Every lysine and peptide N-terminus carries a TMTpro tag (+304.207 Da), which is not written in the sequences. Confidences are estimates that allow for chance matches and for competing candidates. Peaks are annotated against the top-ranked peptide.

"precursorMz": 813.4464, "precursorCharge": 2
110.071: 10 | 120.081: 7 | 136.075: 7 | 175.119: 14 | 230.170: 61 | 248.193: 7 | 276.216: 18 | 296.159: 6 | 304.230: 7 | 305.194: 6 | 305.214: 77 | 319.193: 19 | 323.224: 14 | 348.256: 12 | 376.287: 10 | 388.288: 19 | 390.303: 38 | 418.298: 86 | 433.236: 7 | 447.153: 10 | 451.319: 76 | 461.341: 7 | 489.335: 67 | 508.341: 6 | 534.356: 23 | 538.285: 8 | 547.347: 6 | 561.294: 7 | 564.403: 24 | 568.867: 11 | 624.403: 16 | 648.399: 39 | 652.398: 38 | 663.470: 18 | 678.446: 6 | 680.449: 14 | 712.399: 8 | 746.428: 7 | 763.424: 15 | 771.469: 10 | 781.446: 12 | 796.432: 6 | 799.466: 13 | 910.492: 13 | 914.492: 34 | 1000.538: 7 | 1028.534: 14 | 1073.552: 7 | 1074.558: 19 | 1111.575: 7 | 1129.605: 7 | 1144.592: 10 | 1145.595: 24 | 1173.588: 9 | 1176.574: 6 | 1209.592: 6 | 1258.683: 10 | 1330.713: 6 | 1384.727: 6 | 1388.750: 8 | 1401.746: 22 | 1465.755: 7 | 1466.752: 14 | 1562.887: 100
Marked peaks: b1 at 418.298 | intact tag at 305.214 | y1 at 451.319 | b2 at 489.335 | y3-64 at 648.399 | a1 at 390.303 | b3 at 652.398 | b5 at 914.492 | y2-64 at 534.356 | a3 at 624.403 | y4-64 at 763.424 | b6 at 1028.534 | y5-64 at 910.492 | b4 at 799.466 | prec-64^2 at 781.446 | a4 at 771.469 | y7-64 at 1144.592 | y3 at 712.399 | a6 at 1000.538 | y6-64 at 1073.552 | imm(Y) at 136.075 | imm(F) at 120.081 | a2 at 461.341 | b7-64 at 1111.575
Call: LAYFDNM(ox)K (confidence 0.99)
Modifications: oxidation on M7; Precursor mass error: +0.1 ppm; Source protein: DENN domain-containing protein 3 (Dennd3, A2RT67); Observed mass: 1624.878 Da; Stretches of unproven order: none

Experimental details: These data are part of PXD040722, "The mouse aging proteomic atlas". The sample is from Mus musculus. Sample details: strain: C57BL/6J; genotype: wild type; mixed in run: ages 6, 15, 24 and 30 months. enzyme=trypsin. For these measurements the instrument was Orbitrap Fusion Lumos.